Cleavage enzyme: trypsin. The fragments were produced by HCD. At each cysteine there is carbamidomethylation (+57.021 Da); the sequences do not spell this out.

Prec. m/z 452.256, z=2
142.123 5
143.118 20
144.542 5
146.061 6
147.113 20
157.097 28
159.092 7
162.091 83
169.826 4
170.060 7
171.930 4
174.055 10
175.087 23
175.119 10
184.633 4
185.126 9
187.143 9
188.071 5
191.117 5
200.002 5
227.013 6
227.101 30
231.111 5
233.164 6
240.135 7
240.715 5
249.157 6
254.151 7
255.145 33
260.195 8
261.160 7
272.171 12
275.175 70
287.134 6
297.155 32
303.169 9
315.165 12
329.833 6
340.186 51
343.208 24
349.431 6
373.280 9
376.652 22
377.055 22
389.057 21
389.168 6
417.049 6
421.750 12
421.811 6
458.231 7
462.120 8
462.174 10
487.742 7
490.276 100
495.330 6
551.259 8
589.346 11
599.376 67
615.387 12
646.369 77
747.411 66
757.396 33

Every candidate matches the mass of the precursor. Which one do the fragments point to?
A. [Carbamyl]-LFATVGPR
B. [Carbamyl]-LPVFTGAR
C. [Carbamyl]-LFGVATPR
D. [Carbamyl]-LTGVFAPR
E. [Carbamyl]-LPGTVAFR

(D)
Matched b and y ions: 4 for A, 4 for B, 4 for C, 9 for D and 4 for E.

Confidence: almost certain, 99%
Labelled peaks:
- b1, 157.097
- y1, 175.119
- b2-H2O, 240.135
- y2-NH3, 255.145
- y2, 272.171
- b3-H2O, 297.155
- b3, 315.165
- y3, 343.208
- y4, 490.276
- y5, 589.346
- y6, 646.369
- y7, 747.411